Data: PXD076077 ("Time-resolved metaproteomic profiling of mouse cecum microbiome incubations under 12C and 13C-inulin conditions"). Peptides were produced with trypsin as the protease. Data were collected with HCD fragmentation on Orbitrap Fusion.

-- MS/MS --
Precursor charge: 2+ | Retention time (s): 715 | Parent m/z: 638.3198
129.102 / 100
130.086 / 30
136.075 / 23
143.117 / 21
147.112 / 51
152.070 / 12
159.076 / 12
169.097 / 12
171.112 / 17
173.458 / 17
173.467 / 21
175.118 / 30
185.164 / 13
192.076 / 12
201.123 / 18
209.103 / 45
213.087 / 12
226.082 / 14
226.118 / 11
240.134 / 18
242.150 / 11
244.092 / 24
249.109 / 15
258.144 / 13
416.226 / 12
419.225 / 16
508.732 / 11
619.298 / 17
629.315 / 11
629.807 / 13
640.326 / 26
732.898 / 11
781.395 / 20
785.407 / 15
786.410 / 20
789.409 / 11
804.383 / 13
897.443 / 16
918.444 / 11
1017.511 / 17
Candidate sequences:
#1 TGEHSFVVTGNK: 90%
Modified residues: none; Formula: C55H86N16O19; Share of listed intensity explained: 29%; Bond coverage: 3 of 11; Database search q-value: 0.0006; Order taken from the database: T1-G2, E3-V8, T9-N11
Fragment assignments: 129.102: y1-H2O, 130.086: y1-NH3, 147.112: y1, 159.076: b2, 419.225: y4, 629.315: prec-H2O^2, 629.807: prec-NH3^2